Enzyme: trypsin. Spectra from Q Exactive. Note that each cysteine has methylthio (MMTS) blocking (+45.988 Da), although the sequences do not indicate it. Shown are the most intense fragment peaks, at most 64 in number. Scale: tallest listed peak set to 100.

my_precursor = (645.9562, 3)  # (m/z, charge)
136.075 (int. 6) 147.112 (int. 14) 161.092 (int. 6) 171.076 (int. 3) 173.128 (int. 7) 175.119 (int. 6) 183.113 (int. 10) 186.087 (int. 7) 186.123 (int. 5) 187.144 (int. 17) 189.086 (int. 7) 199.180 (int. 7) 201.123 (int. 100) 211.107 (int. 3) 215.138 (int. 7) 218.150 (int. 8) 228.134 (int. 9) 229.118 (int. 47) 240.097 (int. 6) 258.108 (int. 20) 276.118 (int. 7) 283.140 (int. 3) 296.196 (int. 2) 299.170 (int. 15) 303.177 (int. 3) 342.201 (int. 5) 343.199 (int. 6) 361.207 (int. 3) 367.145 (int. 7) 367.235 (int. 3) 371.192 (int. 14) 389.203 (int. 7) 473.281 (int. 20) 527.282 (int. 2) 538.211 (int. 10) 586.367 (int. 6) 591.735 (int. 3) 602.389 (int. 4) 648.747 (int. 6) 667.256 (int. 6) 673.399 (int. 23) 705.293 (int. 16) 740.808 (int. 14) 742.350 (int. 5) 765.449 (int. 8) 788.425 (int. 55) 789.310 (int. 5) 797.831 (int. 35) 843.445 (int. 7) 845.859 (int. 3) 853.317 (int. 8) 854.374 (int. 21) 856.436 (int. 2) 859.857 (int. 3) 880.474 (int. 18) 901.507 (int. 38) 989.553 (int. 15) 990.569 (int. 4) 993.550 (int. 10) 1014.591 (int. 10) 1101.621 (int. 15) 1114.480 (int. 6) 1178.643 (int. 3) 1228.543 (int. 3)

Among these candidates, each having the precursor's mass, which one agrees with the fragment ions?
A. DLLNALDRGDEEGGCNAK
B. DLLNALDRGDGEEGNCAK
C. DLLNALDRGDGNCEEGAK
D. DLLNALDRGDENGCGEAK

DLLNALDRGDGEEGNCAK (B).

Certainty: 99%
Ions assigned: 147.112 y1, 186.087 int. NA, 201.123 a2, 211.107 b2-H2O, 218.150 y2, 228.134 int. LN, 229.118 b2, 299.170 int. LNA, 342.201 b3, 367.145 y3, 527.282 b5, 538.211 y5, 648.747 y12++, 667.256 y6, 705.293 y13++, 740.808 y14++, 789.310 y15-NH3++, 797.831 y15++, 845.859 y16-NH3++, 853.317 y8, 854.374 y16++, 859.857 b16++